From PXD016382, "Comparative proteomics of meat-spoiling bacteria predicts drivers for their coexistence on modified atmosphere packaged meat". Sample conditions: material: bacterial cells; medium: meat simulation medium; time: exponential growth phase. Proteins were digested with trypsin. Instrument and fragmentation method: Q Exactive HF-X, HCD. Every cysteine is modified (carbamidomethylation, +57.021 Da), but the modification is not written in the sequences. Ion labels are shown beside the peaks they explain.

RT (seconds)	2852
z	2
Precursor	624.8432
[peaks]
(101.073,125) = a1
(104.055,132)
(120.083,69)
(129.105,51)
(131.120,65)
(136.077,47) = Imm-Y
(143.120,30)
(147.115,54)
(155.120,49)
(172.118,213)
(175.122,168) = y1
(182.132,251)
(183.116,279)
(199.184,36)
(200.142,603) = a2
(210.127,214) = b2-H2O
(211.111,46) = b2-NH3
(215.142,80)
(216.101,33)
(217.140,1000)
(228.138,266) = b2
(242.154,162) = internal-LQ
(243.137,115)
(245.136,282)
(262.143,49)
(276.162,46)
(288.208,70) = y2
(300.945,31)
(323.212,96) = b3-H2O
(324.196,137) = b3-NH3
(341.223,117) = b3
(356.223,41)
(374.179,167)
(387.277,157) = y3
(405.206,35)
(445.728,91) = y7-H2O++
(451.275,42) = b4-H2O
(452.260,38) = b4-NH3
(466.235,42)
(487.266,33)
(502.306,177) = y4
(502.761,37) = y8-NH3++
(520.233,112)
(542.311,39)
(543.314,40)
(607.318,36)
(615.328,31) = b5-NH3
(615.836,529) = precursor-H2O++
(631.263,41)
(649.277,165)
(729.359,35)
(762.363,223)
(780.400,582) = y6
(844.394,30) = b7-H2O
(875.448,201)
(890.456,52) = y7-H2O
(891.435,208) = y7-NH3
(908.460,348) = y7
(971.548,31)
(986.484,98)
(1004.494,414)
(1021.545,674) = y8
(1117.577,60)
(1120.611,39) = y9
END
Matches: {"QVLQYDDVLR": "99%"}
Chemical formula: C55H89N15O18; Monoisotopic mass: 1247.6510 Da; Matched intensity: 52%; Bond coverage: 8 of 9; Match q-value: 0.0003; Precursor neutral mass: 1247.672 Da; Stretches of unproven order: Y5-D6